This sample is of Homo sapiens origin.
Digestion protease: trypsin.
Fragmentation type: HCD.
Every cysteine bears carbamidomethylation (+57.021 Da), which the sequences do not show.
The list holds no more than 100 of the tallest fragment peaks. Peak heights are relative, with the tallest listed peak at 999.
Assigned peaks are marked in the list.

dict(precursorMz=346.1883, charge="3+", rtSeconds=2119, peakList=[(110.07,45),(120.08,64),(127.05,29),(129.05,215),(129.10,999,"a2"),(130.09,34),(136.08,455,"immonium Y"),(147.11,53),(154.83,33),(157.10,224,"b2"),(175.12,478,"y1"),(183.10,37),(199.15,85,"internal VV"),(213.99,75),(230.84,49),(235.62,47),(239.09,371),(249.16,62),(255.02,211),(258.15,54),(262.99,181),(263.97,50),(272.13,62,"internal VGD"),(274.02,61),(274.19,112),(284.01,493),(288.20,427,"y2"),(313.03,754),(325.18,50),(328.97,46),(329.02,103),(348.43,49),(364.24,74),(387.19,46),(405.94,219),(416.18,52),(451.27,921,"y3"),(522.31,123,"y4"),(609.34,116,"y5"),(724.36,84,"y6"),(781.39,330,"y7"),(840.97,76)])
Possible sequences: {"GVVGDSAYLR": "high, 99%"}
PTMs: none | Chemical formula: C45H73N13O15 | Precursor mass error: +7.9 ppm | Explained intensity: 53% | Backbone bonds with an ion: 8 of 9 | Observed mass: 1035.543 Da | Order not shown by the fragments: G1-V2